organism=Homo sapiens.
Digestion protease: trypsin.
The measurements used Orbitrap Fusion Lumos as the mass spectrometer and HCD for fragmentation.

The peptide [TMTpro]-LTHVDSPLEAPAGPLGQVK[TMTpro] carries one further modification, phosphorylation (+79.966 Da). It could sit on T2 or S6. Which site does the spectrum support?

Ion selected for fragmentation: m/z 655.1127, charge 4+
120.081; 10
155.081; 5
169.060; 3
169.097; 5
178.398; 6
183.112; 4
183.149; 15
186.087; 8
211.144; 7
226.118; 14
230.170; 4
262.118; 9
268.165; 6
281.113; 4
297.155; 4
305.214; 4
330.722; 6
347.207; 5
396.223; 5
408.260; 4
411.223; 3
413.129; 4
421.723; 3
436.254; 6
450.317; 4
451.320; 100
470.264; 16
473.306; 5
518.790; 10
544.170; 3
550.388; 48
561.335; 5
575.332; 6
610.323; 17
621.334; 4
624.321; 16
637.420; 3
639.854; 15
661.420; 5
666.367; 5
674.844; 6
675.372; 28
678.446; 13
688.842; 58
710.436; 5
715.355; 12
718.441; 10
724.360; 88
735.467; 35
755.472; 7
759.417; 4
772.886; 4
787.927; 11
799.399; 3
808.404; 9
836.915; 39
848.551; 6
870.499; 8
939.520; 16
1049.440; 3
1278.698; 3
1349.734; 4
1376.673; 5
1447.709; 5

Result: site S6, [TMTpro]-LTHVDS[Phospho]PLEAPAGPLGQVK[TMTpro]. Ion(s) b4 at 755.472 and b5 at 870.499: match for S6, no match for T2.

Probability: 99%
Peaks accounted for:
451.32,y1
724.36,b10 2+
688.84,b9 2+
550.39,y2
836.92,b13 2+
735.47,y4
675.37,b10-H3PO4 2+
624.32,b8 2+
470.26,b6-H3PO4 2+
939.52,b6-H3PO4
183.15,int. PL-CO
639.85,b9-H3PO4 2+
226.12,int. PAG
678.45,y3
715.36,b10-H2O 2+
787.93,b13-H3PO4 2+
718.44,y4-NH3
518.79,b7-H3PO4 2+
808.40,b12 2+
870.50,b5
186.09,int. GQ
755.47,b4
211.14,int. PL
268.17,int. GPL
436.25,int. PAGPL
575.33,b8-H3PO4 2+
848.55,y5
1376.67,b9
169.10,int. AP
155.08,int. GP
1447.71,b10
396.22,int. PLGQ
661.42,y3-NH3
473.31,y6 2+
297.16,int. APAG
305.21,tag ion
1349.73,b10-H3PO4
772.89,b11 2+
759.42,b12-H3PO4 2+
799.40,b12-H2O 2+
411.22,int. PLEA
1278.70,b9-H3PO4